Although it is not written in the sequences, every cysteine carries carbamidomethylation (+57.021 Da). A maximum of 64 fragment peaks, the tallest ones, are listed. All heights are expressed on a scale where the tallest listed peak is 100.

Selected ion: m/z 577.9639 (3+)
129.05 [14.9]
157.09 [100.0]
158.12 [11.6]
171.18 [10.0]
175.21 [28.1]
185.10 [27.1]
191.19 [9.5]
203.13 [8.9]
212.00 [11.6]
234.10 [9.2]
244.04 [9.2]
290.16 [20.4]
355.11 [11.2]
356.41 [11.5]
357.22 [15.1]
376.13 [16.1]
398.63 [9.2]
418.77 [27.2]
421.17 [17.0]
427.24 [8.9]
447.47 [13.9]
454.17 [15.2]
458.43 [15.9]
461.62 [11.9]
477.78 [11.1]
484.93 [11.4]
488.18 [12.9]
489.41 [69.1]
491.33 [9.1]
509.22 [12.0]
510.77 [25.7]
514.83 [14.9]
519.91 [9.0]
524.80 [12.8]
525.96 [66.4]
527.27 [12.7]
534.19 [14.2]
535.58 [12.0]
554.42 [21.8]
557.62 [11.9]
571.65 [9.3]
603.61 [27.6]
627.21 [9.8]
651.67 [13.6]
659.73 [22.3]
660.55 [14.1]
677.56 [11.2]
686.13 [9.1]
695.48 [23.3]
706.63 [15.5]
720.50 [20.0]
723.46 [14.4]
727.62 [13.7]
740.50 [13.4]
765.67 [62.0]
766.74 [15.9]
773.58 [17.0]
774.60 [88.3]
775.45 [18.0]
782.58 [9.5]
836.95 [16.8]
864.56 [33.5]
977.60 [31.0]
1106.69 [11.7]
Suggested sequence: AIGTALVEIHGQHDDR
Posterior probability: 99%
Modifications: none; Precursor mass error: -0.1 ppm; Bond coverage: 8 of 15; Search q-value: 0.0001; Residues the ladder does not order: A1-I2, G3-T4, A5-L6, H10-D14
Matched peaks:
  157.09 a2 or y1-H2O
  774.60 y14++
  489.41 y8++
  765.67 y14-H2O++
  864.56 y7
  977.60 y8
  175.21 y1
  603.61 y10++
  185.10 b2
  695.48 y12++
  290.16 y2
  527.27 b6
  1106.69 y9

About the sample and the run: Species of origin: Methylorubrum extorquens PA1. Proteins were subjected to digestion with trypsin. Acquired on Orbitrap Fusion with HCD. The fragment scans are low resolution (about ±0.5 m/z).